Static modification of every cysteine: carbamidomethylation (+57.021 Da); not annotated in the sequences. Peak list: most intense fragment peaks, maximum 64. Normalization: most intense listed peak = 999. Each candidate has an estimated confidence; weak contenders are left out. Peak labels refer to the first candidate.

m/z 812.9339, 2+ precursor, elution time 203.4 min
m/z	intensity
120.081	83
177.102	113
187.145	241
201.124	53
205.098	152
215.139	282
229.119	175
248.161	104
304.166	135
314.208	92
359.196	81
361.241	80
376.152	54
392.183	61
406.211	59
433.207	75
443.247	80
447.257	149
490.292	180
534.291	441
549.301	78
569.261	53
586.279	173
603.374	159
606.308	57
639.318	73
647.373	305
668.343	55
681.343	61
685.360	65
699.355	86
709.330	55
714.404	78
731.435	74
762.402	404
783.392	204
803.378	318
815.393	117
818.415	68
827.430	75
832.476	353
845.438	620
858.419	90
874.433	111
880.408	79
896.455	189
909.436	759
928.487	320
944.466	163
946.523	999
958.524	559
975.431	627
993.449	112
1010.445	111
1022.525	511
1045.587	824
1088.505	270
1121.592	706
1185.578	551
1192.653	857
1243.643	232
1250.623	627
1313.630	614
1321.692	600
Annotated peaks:
946.52 y(8)
1192.65 y(10)
1045.59 y(9)
1321.69 y(11)
832.48 y(7)
490.29 y(4)
603.37 y(5)
205.10 b(2)
304.17 b(3)
177.10 a(2)
248.16 y(2)
120.08 imm(F)
361.24 y(3)
714.40 y(6)-NH3
433.21 b(4)
731.44 y(6)
ID: GFVEFVNTQLEITK
Certainty: very strong
PTMs: none
Calculated mass: 1623.8508 Da
Matched intensity: 30%
Protein match: Uncharacterized protein (BN1205_024160, B6KJK9)
Order not shown by the fragments: G1-F2, T13-K14

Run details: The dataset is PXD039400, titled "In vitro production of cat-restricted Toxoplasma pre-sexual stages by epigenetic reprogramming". Species listed for the study: Homo sapiens and Toxoplasma gondii RH. Conditions of this sample: strain: RH AP2XII-1 mAID / AP2XI-2 mAID; material: infected human foreskin fibroblast cells; genotype: AP2XII-1 and AP2XI-2 conditional double knockdown (auxin-inducible degron); treatment: indole-3-acetic acid (AP2 depletion); time: 48 h; medium: DMEM with 10% fetal bovine serum. The proteins were cleaved with trypsin. Measured on Q Exactive HF.